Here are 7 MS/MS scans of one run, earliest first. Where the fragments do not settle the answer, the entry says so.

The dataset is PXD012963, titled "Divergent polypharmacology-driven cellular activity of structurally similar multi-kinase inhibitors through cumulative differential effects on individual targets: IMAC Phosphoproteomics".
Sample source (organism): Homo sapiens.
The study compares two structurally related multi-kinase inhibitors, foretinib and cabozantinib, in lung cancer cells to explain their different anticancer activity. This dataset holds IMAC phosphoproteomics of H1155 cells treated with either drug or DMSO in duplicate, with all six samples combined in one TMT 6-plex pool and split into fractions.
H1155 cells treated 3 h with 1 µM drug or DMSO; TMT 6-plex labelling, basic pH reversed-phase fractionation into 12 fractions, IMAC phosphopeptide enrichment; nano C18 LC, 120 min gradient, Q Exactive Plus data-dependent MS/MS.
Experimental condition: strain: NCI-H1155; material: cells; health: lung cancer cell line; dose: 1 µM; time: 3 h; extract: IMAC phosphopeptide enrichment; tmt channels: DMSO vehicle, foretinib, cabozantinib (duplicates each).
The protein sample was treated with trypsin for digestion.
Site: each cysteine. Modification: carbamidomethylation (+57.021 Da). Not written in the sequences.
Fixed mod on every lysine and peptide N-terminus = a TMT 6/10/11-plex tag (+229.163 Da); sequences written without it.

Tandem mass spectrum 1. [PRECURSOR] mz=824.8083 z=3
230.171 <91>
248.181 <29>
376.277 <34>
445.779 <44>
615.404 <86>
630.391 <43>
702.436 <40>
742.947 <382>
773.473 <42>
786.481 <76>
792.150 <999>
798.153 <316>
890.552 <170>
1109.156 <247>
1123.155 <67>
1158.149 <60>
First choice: SKFS(ph)PQKEASPAAK (0.85) or other (0.15)
Formula: C97[13C]16H187N22[15N]4O32P
Bond coverage: 6 of 13
Annotated peaks: 230.17 is cleaved tag | 376.28 is y1 | 445.78 is b4-98^2+ | 615.40 is y4 | 630.39 is y8^2+ | 702.44 is y5 | 742.95 is y10^2+ | 773.47 is y6 | 792.15 is p-98^3+ | 890.55 is b4-98

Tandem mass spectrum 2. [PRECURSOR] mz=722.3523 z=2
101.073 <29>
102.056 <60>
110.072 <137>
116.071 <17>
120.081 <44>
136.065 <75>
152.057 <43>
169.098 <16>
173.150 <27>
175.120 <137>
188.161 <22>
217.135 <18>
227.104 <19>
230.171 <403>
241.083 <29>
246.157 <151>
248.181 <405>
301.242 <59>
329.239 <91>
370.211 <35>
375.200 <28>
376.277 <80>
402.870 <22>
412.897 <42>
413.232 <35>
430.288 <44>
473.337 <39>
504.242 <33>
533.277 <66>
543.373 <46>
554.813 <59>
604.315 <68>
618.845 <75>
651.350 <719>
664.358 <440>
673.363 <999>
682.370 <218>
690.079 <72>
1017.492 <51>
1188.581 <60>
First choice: VTLTS(ph)EEEAR (0.60) or VTLT(ph)SEEEAR (0.35)
The fragments leave the site open.
Annotated peaks (first sequence): 102.06 is immonium E | 175.12 is y1 | 230.17 is cleaved tag | 246.16 is y2 | 301.24 is a1 | 329.24 is b1 | 375.20 is y3 | 430.29 is b2 | 504.24 is y4 | 543.37 is b3 | 673.36 is p-98^2+ | 1017.49 is y9-98

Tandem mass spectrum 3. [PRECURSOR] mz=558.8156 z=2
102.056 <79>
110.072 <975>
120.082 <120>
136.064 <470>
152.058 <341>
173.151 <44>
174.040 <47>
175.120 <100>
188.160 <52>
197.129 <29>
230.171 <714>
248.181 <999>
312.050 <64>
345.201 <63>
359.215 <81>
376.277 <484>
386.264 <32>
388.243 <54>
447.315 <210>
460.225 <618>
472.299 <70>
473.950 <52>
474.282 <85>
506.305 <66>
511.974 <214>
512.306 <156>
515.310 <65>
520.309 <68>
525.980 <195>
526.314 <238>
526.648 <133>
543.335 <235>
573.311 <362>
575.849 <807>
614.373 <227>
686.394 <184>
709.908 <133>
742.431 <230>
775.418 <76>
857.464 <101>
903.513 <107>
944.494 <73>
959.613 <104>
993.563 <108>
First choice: ELAAQEAR (0.90)
Formula: C44[13C]4H82N13[15N]O16
Bond coverage: 6 of 7
Annotated peaks: 102.06 is immonium E | 175.12 is y1 | 230.17 is cleaved tag | 359.22 is b1 | 472.30 is b2 | 543.34 is b3 | 614.37 is b4 | 742.43 is b5

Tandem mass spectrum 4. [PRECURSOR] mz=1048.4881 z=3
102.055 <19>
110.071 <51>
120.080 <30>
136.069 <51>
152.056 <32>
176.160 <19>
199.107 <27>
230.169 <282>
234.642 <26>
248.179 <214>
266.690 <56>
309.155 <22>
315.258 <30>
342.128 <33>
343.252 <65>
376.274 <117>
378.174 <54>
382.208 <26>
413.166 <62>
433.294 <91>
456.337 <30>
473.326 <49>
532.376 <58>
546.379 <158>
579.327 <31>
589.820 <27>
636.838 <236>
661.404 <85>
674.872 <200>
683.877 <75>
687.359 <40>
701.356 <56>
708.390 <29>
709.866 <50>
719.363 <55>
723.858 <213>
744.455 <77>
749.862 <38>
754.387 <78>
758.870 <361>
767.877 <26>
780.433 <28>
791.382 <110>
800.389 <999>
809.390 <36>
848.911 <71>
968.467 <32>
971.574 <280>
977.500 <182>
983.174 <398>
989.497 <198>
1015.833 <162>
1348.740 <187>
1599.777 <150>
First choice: LLNSTNREDEDT(ph)PPNS(ph)PNVDLGK (0.99)
Formula: C120[13C]8H211N33[15N]2O52P2
Bond coverage: 12 of 22
Annotated peaks: 102.06 is immonium E | 230.17 is cleaved tag | 309.16 is PPN internal | 315.26 is a1 | 343.25 is b1 | 376.27 is y1 | 433.29 is y2 | 456.34 is b2 | 546.38 is y3 | 579.33 is b8^2+ | 636.84 is b9^2+ | 661.40 is y4 | 674.87 is y11-98^2+ | 701.36 is b10^2+ | 723.86 is y11^2+ | 749.86 is b11-18^2+ | 758.87 is b11^2+ | 800.39 is b12-98^2+ | 848.91 is b13-98^2+ | 971.57 is y7 | 1015.83 is p-98^3+ | 1348.74 is y11-98 | 1599.78 is b12-98

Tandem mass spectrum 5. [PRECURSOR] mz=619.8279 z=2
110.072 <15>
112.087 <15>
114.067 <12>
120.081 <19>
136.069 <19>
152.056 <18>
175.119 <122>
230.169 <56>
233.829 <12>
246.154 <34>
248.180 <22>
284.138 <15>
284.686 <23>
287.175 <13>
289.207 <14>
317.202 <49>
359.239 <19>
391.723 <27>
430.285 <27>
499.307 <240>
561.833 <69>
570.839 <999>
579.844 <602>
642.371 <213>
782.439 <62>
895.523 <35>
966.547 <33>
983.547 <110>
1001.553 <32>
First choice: SIS(ph)PWLAR (0.99)
Formula: C51[13C]4H89N13[15N]O16P
Bond coverage: 6 of 7
Annotated peaks: 112.09 is immonium R-17 | 175.12 is y1 | 230.17 is cleaved tag | 246.15 is y2 | 284.14 is PW internal | 289.21 is a1 | 317.20 is b1 | 359.24 is y3 | 430.29 is b2 | 499.31 is b3-98 | 570.84 is p-98^2+ | 642.37 is y5 | 782.44 is b5-98 | 895.52 is b6-98

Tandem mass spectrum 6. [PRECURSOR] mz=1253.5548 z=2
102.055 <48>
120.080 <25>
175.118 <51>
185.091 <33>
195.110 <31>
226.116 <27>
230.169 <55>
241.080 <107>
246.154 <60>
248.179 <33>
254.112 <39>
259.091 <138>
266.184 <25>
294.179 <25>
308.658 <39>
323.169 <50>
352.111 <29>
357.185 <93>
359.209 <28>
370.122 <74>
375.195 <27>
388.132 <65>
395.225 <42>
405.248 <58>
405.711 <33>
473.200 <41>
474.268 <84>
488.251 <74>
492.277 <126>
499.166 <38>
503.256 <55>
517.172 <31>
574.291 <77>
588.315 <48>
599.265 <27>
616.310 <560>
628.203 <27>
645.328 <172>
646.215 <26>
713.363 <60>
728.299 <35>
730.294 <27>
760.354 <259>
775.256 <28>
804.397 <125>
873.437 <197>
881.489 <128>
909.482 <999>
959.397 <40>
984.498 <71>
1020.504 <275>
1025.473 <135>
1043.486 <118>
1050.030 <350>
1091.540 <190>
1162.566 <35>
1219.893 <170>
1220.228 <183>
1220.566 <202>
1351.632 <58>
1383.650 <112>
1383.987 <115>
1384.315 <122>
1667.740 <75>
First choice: M(ox)PPYDEQT(ph)QAFIDAAQEAR (0.70) or M(ox)PPY(ph)DEQTQAFIDAAQEAR (0.30)
The fragments leave the site open.
Annotated peaks (first sequence): 102.06 is immonium E | 120.08 is immonium F | 175.12 is y1 | 230.17 is cleaved tag | 246.15 is y2 | 357.19 is y3-18 | 375.20 is y3 | 473.20 is PPYD internal | 503.26 is y4 | 574.29 is y5 | 645.33 is y6 | 760.35 is y7 | 873.44 is y8 | 959.40 is y16-18^2+ | 1020.50 is y9 | 1091.54 is y10

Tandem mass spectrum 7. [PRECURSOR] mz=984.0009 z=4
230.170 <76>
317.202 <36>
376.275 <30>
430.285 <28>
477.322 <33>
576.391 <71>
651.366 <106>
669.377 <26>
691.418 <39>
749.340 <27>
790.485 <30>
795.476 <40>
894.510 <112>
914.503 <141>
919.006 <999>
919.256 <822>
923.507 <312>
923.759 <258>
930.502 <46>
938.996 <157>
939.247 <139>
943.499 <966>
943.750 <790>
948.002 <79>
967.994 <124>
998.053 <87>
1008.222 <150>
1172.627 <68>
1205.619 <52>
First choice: SLM(ox)S(ph)S(ph)PEDLTKDFEELKAEEVDVTK (0.65) or SLM(ox)SS(ph)PEDLT(ph)KDFEELKAEEVDVTK (0.15) or SLM(ox)S(ph)SPEDLT(ph)KDFEELKAEEVDVTK (0.05)
The fragments leave the site open.
Annotated peaks (first sequence): 230.17 is cleaved tag | 317.20 is b1 | 376.28 is y1 | 430.29 is b2 | 477.32 is y2 | 576.39 is y3 | 691.42 is y4 | 790.49 is y5 | 795.48 is y10^2+ | 894.51 is y17^3+ | 967.99 is p-64^4+ | 998.05 is y13^2+ | 1008.22 is y20^3+